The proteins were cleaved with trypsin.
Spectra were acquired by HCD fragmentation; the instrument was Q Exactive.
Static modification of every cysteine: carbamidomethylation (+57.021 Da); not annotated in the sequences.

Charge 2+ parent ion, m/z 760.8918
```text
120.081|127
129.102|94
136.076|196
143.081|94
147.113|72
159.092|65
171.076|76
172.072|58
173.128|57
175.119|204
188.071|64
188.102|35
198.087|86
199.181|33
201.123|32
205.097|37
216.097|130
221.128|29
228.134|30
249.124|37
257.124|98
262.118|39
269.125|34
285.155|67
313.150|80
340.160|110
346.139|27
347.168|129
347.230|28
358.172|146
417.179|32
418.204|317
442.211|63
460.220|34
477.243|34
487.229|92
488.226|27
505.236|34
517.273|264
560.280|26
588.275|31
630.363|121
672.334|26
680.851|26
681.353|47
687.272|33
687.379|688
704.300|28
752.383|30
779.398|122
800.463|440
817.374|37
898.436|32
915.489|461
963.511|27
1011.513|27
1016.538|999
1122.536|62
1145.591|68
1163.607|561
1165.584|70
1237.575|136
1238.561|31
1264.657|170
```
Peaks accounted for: F immonium at 120.08; b2 at 143.08; y1 at 175.12; NT-CO internal at 188.10; NT-H2O internal at 198.09; NT internal at 216.10; TF-CO internal at 221.13; VAG internal at 228.13; TF internal at 249.12; b3 at 257.12; b4-H2O at 340.16; y3 at 347.17; b4 at 358.17; y4 at 418.20; a5 at 477.24; b5-H2O at 487.23; b5 at 505.24; y5 at 517.27; b6-H2O at 588.28; y6 at 630.36; y13-H2O++ at 680.85; y7 at 687.38; y8 at 800.46; b8-NH3 at 817.37; y9 at 915.49; y10 at 1016.54; y11-H2O at 1145.59; y11 at 1163.61; y12 at 1264.66
Rank 1: AANTFTDLGLVAGDR
Confidence in the match: 0.99
Modifications: none
Molecular formula: C65H105N19O23
Monoisotopic mass: 1519.7631 Da
Intensity explained: 75%
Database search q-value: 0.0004
Order taken from the database: G13-D14